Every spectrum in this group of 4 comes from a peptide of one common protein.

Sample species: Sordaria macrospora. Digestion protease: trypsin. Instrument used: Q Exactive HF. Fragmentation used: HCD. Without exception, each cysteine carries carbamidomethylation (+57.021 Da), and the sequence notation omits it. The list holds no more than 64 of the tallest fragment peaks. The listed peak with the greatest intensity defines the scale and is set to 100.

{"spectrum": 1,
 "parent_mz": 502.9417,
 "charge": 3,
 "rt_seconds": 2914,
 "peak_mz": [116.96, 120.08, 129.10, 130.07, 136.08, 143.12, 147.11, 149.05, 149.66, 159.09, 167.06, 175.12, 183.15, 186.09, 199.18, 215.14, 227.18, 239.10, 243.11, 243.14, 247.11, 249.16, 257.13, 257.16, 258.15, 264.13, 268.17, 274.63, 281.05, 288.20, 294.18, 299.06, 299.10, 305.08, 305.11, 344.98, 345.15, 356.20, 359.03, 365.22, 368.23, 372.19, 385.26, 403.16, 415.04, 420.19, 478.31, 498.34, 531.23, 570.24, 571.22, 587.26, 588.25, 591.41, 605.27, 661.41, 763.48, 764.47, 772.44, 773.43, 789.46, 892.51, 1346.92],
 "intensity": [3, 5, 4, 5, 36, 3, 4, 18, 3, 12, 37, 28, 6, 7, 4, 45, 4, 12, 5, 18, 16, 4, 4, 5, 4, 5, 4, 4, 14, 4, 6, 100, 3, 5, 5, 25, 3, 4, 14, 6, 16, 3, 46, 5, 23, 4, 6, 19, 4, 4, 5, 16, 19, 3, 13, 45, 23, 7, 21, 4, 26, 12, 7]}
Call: QYAGQGLQYLPLR
Certainty: near certain, 99%
Peak labels: 175.12 y1 | 288.20 y2 | 385.26 y3 | 498.34 y4 | 661.41 y5 | 789.46 y6 | 420.19 b4 | 605.27 b6 | 368.23 y3-NH3 | 772.44 y6-NH3 | 345.15 b3-H2O | 403.16 b4-NH3 | 531.23 b5-NH3 | 587.26 b6-H2O | 588.25 b6-NH3 | 264.13 a2 | 243.11 internal GQG | 356.20 internal GQGL | 136.08 immonium Y

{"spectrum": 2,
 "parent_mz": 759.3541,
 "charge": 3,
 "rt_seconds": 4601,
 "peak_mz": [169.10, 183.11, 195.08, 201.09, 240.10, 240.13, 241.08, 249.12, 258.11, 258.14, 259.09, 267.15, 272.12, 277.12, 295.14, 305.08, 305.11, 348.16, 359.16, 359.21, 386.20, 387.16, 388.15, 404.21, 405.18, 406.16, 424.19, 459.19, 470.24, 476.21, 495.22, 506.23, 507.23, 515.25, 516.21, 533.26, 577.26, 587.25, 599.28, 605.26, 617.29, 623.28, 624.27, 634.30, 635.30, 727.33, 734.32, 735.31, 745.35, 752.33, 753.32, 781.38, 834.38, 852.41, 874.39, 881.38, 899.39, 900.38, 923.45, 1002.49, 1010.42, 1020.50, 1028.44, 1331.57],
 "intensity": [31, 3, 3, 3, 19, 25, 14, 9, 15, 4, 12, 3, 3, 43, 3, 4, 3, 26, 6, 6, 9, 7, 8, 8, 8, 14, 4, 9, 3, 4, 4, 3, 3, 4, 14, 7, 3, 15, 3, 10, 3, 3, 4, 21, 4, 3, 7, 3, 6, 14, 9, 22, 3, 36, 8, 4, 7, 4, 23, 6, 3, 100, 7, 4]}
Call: EQFEAFFEEVPAAFTEQEK
Certainty: near certain, 99%
Peak labels: 404.21 y3 | 533.26 y4 | 634.30 y5 | 781.38 y6 | 852.41 y7 | 923.45 y8 | 1020.50 y9 | 258.11 b2 | 405.18 b3 | 605.26 b5 | 752.33 b6 | 899.39 b7 | 1028.44 b8 | 258.14 y2-H2O | 386.20 y3-H2O | 515.25 y4-H2O | 1002.49 y9-H2O | 240.10 b2-H2O | 241.08 b2-NH3 | 387.16 b3-H2O | 388.15 b3-NH3 | 516.21 b4-H2O | 587.25 b5-H2O | 734.32 b6-H2O | 735.31 b6-NH3 | 881.38 b7-H2O | 1010.42 b8-H2O | 577.26 a5 | 169.10 internal PA | 201.09 internal EA | 240.13 internal PAA | 249.12 internal FT | 267.15 internal FF-CO | 277.12 internal FE | 295.14 internal FF | 348.16 internal FEA | 359.16 internal TEQ | 406.16 internal FEE | 424.19 internal FFE | 476.21 internal QFEA | 495.22 internal FEAF | 506.23 internal FTEQ

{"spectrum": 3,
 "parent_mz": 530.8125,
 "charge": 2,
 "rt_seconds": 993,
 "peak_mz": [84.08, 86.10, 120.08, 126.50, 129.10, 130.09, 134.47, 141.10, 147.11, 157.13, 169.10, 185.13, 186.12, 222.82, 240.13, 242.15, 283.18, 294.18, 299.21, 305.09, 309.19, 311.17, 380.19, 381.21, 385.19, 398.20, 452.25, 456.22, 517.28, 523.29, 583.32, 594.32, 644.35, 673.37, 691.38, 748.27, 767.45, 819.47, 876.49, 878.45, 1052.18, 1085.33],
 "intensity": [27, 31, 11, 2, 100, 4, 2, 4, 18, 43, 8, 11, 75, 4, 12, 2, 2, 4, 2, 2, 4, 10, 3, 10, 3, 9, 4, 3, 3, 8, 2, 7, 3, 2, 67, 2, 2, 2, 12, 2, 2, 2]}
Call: ALGKPAAASFK
Certainty: near certain, 99%
Peak labels: 147.11 y1 | 294.18 y2 | 381.21 y3 | 452.25 y4 | 523.29 y5 | 594.32 y6 | 691.38 y7 | 819.47 y8 | 876.49 y9 | 185.13 b2 | 242.15 b3 | 767.45 b9 | 129.10 y1-H2O | 130.09 y1-NH3 | 673.37 y7-H2O | 157.13 a2 | 141.10 internal PA-CO | 169.10 internal PA | 186.12 internal GK | 240.13 internal PAA | 283.18 internal GKP | 299.21 internal LGK | 311.17 internal PAAA | 398.20 internal PAAAS | 84.08 immonium K-NH3 | 86.10 immonium L/I | 120.08 immonium F

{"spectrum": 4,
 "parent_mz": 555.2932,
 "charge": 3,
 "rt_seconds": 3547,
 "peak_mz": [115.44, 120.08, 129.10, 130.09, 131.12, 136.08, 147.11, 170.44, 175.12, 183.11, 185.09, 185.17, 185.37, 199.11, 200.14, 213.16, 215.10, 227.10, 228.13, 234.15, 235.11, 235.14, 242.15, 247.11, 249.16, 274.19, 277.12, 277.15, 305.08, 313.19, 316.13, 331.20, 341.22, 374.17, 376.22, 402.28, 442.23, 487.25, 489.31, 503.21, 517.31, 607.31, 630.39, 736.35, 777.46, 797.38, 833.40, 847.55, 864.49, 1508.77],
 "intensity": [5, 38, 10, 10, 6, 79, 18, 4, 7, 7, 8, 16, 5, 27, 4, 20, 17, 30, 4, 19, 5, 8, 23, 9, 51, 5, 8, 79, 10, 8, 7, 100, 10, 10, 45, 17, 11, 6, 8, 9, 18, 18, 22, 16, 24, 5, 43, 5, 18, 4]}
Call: YLVLQVDPEFEPSK
Certainty: near certain, 99%
Peak labels: 147.11 y1 | 234.15 y2 | 331.20 y3 | 607.31 y5 | 736.35 y6 | 833.40 y7 | 277.15 b2 | 376.22 b3 | 489.31 b4 | 129.10 y1-H2O | 130.09 y1-NH3 | 313.19 y3-H2O | 442.23 y4-H2O | 249.16 a2 | 185.09 internal PS | 185.17 internal LV-CO | 199.11 internal PE-CO | 213.16 internal LV | 215.10 internal VD | 227.10 internal PE | 242.15 internal LQ | 277.12 internal EF | 341.22 internal VLQ | 374.17 internal PEF | 503.21 internal PEFE | 120.08 immonium F | 136.08 immonium Y

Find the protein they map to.
MGS-like domain-containing protein (SMACR_05730, A0A8S8ZBR0).

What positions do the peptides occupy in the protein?
QYAGQGLQYLPLR (194-206), ALGKPAAASFK (255-265), YLVLQVDPEFEPSK (362-375), EQFEAFFEEVPAAFTEQEK (508-526).

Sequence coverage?
Residues covered: 57; residues in the protein: 594; coverage: 10%.